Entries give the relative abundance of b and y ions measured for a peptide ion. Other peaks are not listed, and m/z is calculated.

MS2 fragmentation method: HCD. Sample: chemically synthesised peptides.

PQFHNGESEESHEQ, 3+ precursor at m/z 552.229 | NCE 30
m/z=147.076 y=100 id=y1 / m/z=226.119 y=26 id=b2 / m/z=255.627 y=17 id=b4^2+ / m/z=312.648 y=52 id=b5^2+ /
m/z=341.159 y=50 id=b6^2+ / m/z=373.187 y=14 id=b3 / m/z=405.680 y=62 id=b7^2+ / m/z=413.178 y=24 id=y3 /
m/z=449.196 y=21 id=b8^2+ / m/z=500.210 y=37 id=y4 / m/z=510.246 y=30 id=b4 / m/z=513.717 y=12 id=b9^2+ /
m/z=621.755 y=16 id=b11^2+ / m/z=629.253 y=30 id=y5 / m/z=715.284 y=29 id=y12^2+ / m/z=758.295 y=24 id=y6 /
m/z=810.353 y=12 id=b7 / m/z=845.327 y=59 id=y7

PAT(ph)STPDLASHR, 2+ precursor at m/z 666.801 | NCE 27
m/z=169.097 y=10 id=b2 / m/z=175.119 y=6 id=y1 / m/z=350.111 y=26 id=b3 / m/z=399.210 y=7 id=y3 /
m/z=437.143 y=7 id=b4 / m/z=470.247 y=6 id=y4 / m/z=538.191 y=8 id=b5 / m/z=582.756 y=7 id=y10^2+ /
m/z=583.331 y=23 id=y5 / m/z=795.411 y=100 id=y7 / m/z=896.458 y=18 id=y8 / m/z=983.490 y=30 id=y9

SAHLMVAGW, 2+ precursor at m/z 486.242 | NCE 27
m/z=205.097 y=97 id=y1 / m/z=262.119 y=100 id=y2 / m/z=296.135 y=22 id=b3 / m/z=333.156 y=11 id=y3 /
m/z=409.219 y=39 id=b4 / m/z=432.224 y=2 id=y4 / m/z=540.260 y=47 id=b5 / m/z=639.328 y=48 id=b6 /
m/z=710.365 y=40 id=b7 / m/z=767.387 y=35 id=b8

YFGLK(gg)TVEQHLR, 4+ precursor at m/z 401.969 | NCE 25
m/z=175.119 y=16 id=y1 / m/z=213.135 y=7 id=y3^2+ / m/z=277.164 y=8 id=y4^2+ / m/z=311.139 y=33 id=b2 /
m/z=341.685 y=21 id=y5^2+ / m/z=362.195 y=4 id=b5^2+ / m/z=368.160 y=26 id=b3 / m/z=375.544 y=16 id=y8^3+ /
m/z=391.219 y=36 id=y6^2+ / m/z=413.239 y=77 id=y9^3+ / m/z=425.262 y=29 id=y3 / m/z=432.246 y=59 id=y10^3+ /
m/z=441.743 y=100 id=y7^2+ / m/z=462.253 y=61 id=b7^2+ / m/z=481.269 y=51 id=y11^3+ / m/z=553.320 y=30 id=y4 /
m/z=562.812 y=41 id=y8^2+ / m/z=619.354 y=27 id=y9^2+ / m/z=647.865 y=20 id=y10^2+ / m/z=682.363 y=61 id=y5 /
m/z=781.432 y=11 id=y6 / m/z=882.479 y=13 id=y7

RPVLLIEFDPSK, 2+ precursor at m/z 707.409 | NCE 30
m/z=147.113 y=10 id=y1 / m/z=234.145 y=8 id=y2 / m/z=331.198 y=89 id=y3 / m/z=446.225 y=5 id=y4 /
m/z=466.314 y=2 id=b4 / m/z=542.313 y=2 id=b9^2+ / m/z=579.398 y=3 id=b5 / m/z=593.293 y=5 id=y5 /
m/z=692.482 y=6 id=b6 / m/z=722.336 y=3 id=y6 / m/z=821.524 y=12 id=b7 / m/z=835.420 y=2 id=y7 /
m/z=968.593 y=6 id=b8 / m/z=1083.620 y=100 id=b9 / m/z=1257.709 y=4 id=y11 / m/z=1267.704 y=5 id=b11